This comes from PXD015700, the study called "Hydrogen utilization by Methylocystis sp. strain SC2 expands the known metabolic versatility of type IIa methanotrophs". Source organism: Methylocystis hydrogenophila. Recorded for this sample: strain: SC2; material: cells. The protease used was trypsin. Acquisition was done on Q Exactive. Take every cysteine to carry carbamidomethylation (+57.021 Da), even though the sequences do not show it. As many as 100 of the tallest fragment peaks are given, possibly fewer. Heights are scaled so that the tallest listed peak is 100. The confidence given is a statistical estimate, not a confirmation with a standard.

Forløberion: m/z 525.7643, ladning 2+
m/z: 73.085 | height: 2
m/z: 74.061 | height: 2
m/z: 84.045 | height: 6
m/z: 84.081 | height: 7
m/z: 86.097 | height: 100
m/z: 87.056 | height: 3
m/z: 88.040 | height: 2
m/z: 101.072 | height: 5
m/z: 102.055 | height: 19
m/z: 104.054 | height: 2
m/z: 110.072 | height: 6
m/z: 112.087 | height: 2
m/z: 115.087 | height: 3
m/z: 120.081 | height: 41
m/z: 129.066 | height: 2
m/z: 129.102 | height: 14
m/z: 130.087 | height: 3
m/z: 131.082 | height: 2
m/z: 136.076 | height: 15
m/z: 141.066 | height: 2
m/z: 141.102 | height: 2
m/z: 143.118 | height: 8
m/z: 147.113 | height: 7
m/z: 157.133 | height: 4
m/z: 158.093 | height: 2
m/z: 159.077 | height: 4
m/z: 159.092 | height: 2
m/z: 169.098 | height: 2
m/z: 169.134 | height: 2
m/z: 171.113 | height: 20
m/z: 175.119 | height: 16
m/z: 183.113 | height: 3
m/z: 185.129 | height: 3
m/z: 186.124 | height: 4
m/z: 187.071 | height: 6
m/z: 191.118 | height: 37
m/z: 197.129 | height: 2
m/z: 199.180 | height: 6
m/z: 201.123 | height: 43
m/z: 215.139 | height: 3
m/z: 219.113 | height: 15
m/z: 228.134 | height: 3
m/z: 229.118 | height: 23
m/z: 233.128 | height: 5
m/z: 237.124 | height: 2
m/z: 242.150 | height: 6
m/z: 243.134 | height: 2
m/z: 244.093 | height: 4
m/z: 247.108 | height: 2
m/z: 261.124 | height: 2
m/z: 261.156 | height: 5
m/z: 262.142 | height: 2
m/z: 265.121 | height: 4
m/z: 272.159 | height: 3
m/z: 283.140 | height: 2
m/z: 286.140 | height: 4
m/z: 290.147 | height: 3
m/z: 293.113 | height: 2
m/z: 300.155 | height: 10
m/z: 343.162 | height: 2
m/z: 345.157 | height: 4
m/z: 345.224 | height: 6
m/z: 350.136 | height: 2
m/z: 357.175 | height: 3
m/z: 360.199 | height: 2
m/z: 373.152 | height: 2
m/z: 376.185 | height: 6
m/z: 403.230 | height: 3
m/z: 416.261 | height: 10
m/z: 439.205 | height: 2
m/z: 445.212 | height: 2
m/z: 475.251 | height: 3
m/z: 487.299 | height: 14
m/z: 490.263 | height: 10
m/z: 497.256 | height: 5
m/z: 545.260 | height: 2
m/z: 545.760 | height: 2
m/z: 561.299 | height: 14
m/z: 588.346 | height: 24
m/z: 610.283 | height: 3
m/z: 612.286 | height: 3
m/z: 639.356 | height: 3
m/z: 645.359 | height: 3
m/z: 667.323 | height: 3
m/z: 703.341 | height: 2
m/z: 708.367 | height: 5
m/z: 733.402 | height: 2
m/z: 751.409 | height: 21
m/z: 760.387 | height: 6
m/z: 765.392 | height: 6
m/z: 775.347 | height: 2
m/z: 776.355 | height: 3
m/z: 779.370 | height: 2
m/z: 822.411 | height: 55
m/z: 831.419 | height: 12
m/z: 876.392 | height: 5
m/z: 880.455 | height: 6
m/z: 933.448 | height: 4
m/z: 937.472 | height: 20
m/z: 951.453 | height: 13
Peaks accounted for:
175.119  y1 +R
290.147  y2 +D
403.230  y3 +L
490.263  y4 +S
561.299  y5 +A
708.367  y6 +F
765.392  y7 +G
822.411  y8 +G
951.453  y9 +E
229.118  b2 +VE
286.140  b3 +G
343.162  b4 +G
158.093  y1-NH3
933.448  y9-H2O
201.123  a2
131.082  internal AS-CO
141.066  internal AS-H2O
159.077  internal AS
187.071  internal EG
191.118  internal FA-CO
219.113  internal FA
244.093  internal EGG
272.159  internal ASL
84.045  imm E-H2O
86.097  imm L/I
88.040  imm D
102.055  imm E
112.087  imm R-NH3
120.081  imm F
Sequence: VEGGFASLDR [almost certain, 99%]
Molecular formula: C45H71N13O16; Precursor error: -0.1 ppm; Explained intensity: 55%; Cleavages seen: 9 of 9; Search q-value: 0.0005; From protein: tRNA (Adenosine(37)-N6)-threonylcarbamoyltransferase complex dimerization subunit type 1 TsaB (tsaB, A0A3G8M5C0); Residues: 52-61; Measured neutral mass: 1049.514 Da; Order not shown by the fragments: none